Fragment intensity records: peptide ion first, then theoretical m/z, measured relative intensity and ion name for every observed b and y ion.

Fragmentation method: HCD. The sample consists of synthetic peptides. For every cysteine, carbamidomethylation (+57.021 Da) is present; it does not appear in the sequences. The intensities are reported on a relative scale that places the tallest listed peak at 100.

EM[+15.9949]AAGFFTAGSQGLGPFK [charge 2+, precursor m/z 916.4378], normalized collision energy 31
147.11 16 y_1
277.09 38 b_2
294.18 6 y_2
348.12 42 b_3
391.23 21 y_3
419.16 20 b_4
448.26 64 y_4
476.18 10 b_5
561.34 12 y_5
618.36 38 y_6
623.25 13 b_6
746.42 6 y_7
770.32 6 b_7
833.45 22 y_8
890.47 75 y_9
961.51 63 y_10
1062.56 99 y_11
1209.63 100 y_12
1356.69 32 y_13
1413.72 81 y_14
1484.75 29 y_15
1555.79 31 y_16

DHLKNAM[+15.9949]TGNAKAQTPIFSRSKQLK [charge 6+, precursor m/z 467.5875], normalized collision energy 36
127.05 2 b_2^2
147.11 36 y_1
253.09 37 b_2
260.20 15 y_2
331.87 3 y_8^3
340.18 3 b_6^2
366.18 10 b_3
388.26 3 y_3
401.91 8 y_10^3
413.70 5 b_7^2
423.76 15 y_7^2
456.89 6 b_13^3
464.22 3 b_8^2
492.73 3 b_9^2
497.30 100 y_8^2
499.58 5 b_14^3
533.26 7 b_15^3
549.75 9 b_10^2
553.84 24 y_9^2
585.27 16 b_11^2
602.36 17 y_10^2
603.38 5 y_5
608.32 3 b_5
679.35 2 b_6
846.52 2 y_7
993.58 3 y_8

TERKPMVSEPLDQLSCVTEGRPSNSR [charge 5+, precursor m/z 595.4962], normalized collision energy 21
231.10 1 b_2
335.17 1 y_9^3
368.19 2 y_10^3
385.87 1 b_10^3
387.20 5 b_3
387.20 5 y_7^2
421.54 5 y_11^3
421.73 1 b_7^2
423.56 1 b_11^3
450.55 13 y_12^3
451.73 4 y_8^2
461.90 7 b_12^3
488.24 6 y_13^3
502.25 32 y_9^2
504.59 6 b_13^3
529.77 14 b_9^2
530.93 3 y_14^3
542.28 9 b_14^3
551.78 26 y_10^2
560.28 2 y_5
569.27 3 y_15^3
571.29 12 b_15^3
578.29 10 b_10^2
631.80 48 y_11^2
634.84 24 b_11^2
639.31 1 y_17^3
675.31 100 y_12^2
691.34 1 b_18^3
692.35 23 b_12^2
731.86 20 y_13^2
756.38 63 b_13^2
795.89 3 y_14^2
812.92 10 b_14^2
853.40 3 y_15^2
856.44 3 b_15^2
936.45 2 b_16^2

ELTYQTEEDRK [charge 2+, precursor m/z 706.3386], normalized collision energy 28
147.11 4 y_1
243.13 33 b_2
303.21 27 y_2
344.18 24 b_3
418.24 15 y_3
453.22 10 y_7^2
534.75 30 y_8^2
547.28 18 y_4
585.28 77 y_9^2
641.82 12 y_10^2
676.33 30 y_5
777.37 100 y_6
905.43 83 y_7
1068.50 72 y_8
1169.54 73 y_9
1265.56 4 b_10

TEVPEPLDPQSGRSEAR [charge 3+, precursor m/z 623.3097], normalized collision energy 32
175.12 2 y_1
231.10 77 b_2
246.16 10 y_2
330.17 11 b_3
381.70 1 y_7^2
427.22 1 b_4
462.23 1 y_4
494.25 90 y_9^2
551.77 5 y_10^2
608.31 3 y_11^2
656.83 83 y_12^2
721.36 8 y_13^2
762.39 1 y_7
769.88 100 y_14^2
819.42 8 y_15^2
987.50 10 y_9

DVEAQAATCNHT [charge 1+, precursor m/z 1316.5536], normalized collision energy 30
257.12 41 y_2
344.15 21 b_3
371.17 22 y_3
415.18 22 b_4
531.20 66 y_4
543.24 20 b_5
614.28 45 b_6
632.25 100 y_5
685.32 42 b_7
703.28 74 y_6
774.32 69 y_7
786.36 18 b_8
973.42 38 y_9
1102.46 17 y_10
1197.50 46 b_11
1201.53 19 y_11

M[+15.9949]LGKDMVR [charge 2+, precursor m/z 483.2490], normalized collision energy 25
175.12 18 y_1
261.13 27 b_2
318.15 6 b_3
353.19 12 y_6^2
405.23 21 y_3
409.73 12 y_7^2
520.25 29 y_4
561.27 11 b_5
648.35 12 y_5
705.37 100 y_6
791.38 6 b_7
818.46 16 y_7